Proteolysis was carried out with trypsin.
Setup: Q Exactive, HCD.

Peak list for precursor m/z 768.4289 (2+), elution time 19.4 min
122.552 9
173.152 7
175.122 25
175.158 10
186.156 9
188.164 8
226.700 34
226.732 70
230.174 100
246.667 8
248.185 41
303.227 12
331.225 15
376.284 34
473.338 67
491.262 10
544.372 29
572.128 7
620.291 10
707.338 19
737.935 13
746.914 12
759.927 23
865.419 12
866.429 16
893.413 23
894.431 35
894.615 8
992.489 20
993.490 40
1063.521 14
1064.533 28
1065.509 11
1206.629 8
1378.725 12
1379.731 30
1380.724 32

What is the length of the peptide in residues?
9 residues in total.

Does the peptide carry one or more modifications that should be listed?
Yes, it has a TMT 6/10/11-plex tag on the N-terminus, carbamidomethylation on C2 and a TMT 6/10/11-plex tag on K9.

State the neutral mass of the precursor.
In daltons, 1534.843, from (m/z − 1.00728) × 2.

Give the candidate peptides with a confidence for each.
(tmt)-TC(cam)ESWVAPK(tmt) - 99%

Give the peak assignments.
y1 (376.284); y2 (473.338); y3 (544.372); b1 (331.225); b2 (491.262); b3 (620.291); b4 (707.338); b5 (893.413); b6 (992.489); b7 (1063.521); a1 (303.227); a5 (865.419); precursor-NH3++ (759.927); cleaved tag (230.174)

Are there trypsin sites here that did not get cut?
None present.

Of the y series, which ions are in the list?
y1, y2 and y3.

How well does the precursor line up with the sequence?
The deviation from the calculated m/z of 768.4182 is +13.9 ppm.